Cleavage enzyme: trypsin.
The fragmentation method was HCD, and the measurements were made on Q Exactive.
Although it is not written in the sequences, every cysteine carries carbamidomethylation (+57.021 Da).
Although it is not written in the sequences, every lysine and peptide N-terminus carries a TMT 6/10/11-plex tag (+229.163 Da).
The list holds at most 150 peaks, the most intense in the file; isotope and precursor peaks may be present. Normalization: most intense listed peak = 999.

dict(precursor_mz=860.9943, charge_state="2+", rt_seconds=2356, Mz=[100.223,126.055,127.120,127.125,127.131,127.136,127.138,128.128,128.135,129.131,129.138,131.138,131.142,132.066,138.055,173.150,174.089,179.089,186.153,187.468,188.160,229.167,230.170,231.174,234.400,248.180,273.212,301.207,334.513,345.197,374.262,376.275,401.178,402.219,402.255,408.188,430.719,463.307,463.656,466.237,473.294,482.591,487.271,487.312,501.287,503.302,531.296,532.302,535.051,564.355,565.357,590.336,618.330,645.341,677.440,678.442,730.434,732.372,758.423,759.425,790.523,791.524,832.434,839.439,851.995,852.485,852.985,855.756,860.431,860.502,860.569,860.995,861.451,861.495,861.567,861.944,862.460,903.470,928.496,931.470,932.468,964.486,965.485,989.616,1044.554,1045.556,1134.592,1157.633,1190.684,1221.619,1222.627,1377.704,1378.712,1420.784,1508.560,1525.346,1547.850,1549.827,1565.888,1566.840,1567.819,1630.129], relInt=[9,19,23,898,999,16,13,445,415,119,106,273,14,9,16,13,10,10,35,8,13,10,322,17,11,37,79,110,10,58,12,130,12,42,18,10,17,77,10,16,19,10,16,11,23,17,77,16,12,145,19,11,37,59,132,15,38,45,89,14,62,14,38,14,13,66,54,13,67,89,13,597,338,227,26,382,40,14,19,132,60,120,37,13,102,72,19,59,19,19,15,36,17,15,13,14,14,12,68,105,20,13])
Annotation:
y1	376.28
y2	463.31
y3	564.36
y4	677.44
y5	790.52
y7	989.62
y9	1190.68
y11	1420.78
b1	301.21
b2	402.26
b3	531.30
b4	618.33
b5	732.37
b7	931.47
b8	1044.55
b9	1157.63
a1	273.21
a2	374.26
a3	503.30
a4	590.34
a7	903.47
precursor-18^2	852.00
precursor-17^2	852.49
precursor^2	861.00
int(SNQA)	401.18
cleaved tag	230.17
reporter	127.12
reporter	127.13
reporter	127.13
reporter	127.14
reporter	127.14
reporter	128.13
reporter	128.14
reporter	129.13
reporter	129.14
reporter	131.14
reporter	131.14
cleaved tag+i	231.17
b3+i	532.30
y3+i	565.36
y4+i	678.44
y5+i	791.52
precursor-17^2+i	852.99
precursor^2+i	861.50
b7+i	932.47
b8+i	1045.56
First choice: ATESNQAIITSK
Est. probability: 0.99
Molecular formula: C68[13C]8H131N17[15N]2O25; Share of listed intensity explained: 73%; Measured neutral mass: 1719.974 Da; Stretches of unproven order: Q6-A7